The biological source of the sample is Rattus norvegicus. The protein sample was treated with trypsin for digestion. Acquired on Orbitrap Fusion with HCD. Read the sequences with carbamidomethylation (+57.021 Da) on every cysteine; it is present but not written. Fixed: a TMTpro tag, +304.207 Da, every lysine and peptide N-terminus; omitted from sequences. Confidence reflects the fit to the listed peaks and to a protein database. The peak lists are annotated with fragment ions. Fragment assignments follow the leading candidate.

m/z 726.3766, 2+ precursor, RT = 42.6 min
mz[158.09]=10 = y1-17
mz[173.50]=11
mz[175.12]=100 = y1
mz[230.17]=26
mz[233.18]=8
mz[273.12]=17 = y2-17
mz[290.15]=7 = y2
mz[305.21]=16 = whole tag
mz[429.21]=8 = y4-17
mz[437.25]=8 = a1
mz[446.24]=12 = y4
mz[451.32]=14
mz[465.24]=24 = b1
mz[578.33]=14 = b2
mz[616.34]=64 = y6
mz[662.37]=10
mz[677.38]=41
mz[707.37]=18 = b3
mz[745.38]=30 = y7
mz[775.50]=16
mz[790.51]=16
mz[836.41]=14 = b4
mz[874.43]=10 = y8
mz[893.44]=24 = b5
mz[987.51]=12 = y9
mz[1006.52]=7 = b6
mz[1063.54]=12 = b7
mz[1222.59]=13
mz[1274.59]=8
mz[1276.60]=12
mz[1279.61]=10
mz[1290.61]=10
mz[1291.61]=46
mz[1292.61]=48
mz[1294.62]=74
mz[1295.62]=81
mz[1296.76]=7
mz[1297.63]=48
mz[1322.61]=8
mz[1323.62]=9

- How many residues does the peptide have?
  10 residues.

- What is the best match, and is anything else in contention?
  CLEEGLGVDR
Certainty: secure, 99%
Also possible: none

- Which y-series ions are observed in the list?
  y1, y2, y4, y6, y7, y8 and y9.